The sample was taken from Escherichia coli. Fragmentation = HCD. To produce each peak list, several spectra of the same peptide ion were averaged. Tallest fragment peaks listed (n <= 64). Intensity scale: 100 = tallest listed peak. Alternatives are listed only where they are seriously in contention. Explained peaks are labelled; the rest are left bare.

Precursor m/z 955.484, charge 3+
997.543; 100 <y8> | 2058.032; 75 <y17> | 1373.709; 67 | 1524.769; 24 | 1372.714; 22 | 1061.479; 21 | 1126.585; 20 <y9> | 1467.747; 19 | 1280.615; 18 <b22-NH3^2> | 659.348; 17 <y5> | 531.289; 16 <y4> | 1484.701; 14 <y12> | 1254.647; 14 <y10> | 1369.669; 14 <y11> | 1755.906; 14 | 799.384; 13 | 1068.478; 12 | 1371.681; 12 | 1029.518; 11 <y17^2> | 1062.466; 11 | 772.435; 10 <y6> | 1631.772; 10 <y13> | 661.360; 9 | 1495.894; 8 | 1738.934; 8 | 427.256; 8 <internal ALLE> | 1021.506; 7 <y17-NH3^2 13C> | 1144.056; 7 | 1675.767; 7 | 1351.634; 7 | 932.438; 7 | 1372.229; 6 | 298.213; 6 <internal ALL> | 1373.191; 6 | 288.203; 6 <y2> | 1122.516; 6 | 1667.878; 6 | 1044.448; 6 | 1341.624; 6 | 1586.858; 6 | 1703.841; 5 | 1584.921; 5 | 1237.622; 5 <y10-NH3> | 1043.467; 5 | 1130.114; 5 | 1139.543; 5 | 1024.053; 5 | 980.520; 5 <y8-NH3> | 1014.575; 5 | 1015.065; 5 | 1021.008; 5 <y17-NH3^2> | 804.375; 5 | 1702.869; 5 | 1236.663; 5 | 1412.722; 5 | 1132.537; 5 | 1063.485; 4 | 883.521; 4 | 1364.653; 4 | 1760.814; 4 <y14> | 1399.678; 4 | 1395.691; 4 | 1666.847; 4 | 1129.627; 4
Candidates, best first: {"M[Oxidation]IGVHPRALLEFDDQEPQLQNEIR": 0.98}
Calculated mass: 2863.4287 Da
Explained intensity: 48%
Protein: Phosphoenolpyruvate synthase (ppsA, P23538)
Protein positions: 519-542
Protein's organism: Escherichia coli